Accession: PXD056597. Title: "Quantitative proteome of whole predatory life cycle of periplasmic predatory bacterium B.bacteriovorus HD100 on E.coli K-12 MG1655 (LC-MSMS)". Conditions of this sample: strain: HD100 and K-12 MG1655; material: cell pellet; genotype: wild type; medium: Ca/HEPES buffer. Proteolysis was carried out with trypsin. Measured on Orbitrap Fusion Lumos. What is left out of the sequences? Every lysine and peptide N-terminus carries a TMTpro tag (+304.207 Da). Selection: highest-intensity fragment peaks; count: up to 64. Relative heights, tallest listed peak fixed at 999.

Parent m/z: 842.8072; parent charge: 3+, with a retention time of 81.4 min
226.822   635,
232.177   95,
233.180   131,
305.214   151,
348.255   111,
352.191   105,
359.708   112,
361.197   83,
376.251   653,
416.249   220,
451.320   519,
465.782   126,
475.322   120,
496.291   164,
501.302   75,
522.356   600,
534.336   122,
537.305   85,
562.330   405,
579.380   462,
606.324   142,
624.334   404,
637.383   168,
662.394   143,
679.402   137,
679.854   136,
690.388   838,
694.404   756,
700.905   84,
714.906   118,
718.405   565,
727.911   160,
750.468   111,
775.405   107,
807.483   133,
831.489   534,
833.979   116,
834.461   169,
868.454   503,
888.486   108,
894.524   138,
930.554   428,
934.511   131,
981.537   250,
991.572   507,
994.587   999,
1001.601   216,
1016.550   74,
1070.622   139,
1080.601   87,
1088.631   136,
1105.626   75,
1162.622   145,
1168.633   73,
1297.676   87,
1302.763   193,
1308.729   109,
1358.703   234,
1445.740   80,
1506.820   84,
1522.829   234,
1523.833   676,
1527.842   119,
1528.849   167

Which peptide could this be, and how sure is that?
1) AVQDLVASLM[+15.9949]TSPSINGAK: very strong

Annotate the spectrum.
  376.25 b1
  522.36 y2
  718.41 b4
  831.49 b5
  451.32 y1
  579.38 y3
  930.55 b6
  1001.60 b7
  305.21 cleaved tag
  1070.62 b8-H2O
  1088.63 b8
  475.32 b2
  348.26 a1
Probable second peptide in the scan: AWQPFLDAK/2 at m/z 842.49, with b2 562.33, y3 637.38, b3 690.39, y4 750.47, b5 934.51, y6 994.59, b7 1162.62, y8 1308.73